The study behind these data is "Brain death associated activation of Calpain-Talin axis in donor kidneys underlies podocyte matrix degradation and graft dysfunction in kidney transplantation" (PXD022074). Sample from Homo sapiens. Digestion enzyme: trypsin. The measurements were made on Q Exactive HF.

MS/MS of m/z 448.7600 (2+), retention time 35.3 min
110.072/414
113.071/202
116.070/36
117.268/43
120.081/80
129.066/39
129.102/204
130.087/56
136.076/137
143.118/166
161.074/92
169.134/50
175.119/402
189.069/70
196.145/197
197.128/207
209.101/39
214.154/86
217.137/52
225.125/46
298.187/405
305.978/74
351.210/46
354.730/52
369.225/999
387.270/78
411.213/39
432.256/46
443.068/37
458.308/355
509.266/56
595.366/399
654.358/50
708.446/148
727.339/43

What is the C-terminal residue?
Arginine, written R.

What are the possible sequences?
GMLHALVR (near certain, 99%)

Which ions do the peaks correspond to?
  110.07 imm(H)
  161.07 a2
  175.12 y1
  189.07 b2
  209.10 internal HA
  298.19 y5²⁺
  354.73 y6²⁺
  387.27 y3
  458.31 y4
  595.37 y5
  708.45 y6

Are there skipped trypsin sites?
It has none.

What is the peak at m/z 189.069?
m/z 189.069: b2, the first 2 residues (GM), charge 1+.

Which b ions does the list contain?
b2.

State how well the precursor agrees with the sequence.
Theoretical m/z = 448.7604, thus error = -0.8 ppm.